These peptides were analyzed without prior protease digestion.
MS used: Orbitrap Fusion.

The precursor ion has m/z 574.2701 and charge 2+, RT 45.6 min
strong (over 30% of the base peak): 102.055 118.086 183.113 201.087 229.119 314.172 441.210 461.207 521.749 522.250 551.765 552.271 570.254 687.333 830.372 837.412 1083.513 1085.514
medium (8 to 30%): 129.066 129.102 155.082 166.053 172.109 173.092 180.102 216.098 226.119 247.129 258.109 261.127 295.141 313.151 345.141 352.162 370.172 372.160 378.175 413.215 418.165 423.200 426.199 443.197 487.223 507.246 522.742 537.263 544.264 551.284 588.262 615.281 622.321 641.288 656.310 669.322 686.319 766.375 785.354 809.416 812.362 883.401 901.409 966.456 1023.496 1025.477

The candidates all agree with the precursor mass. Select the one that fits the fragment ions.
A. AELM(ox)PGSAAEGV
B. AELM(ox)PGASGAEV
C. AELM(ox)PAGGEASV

B, that is, AELM(ox)PGASGAEV. The counts of b and y ions that match are 6 for A, 10 for B and 6 for C.

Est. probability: 0.99
Matched peaks: 102.055 Imm-E; 118.086 y1; 173.092 a2; 201.087 b2; 216.098 GAS internal; 226.119 PGA internal; 229.119 y2-H2O; 247.129 y2; 258.109 GAE internal; 313.151 PGAS internal; 314.172 b3; 345.141 SGAE internal; 370.172 PGASG internal; 441.210 PGASGA internal; 443.197 b4-H2O; 461.207 b4; 487.223 ELM(ox)P internal; 551.284 b6-CH4SO; 615.281 b6; 622.321 b7-CH4SO; 669.322 y8-H2O; 686.319 b7; 687.333 y8; 766.375 b9-CH4SO; 812.362 b9-H2O; 830.372 b9; 837.412 b10-CH4SO; 883.401 b10-H2O; 901.409 b10; 966.456 b11-CH4SO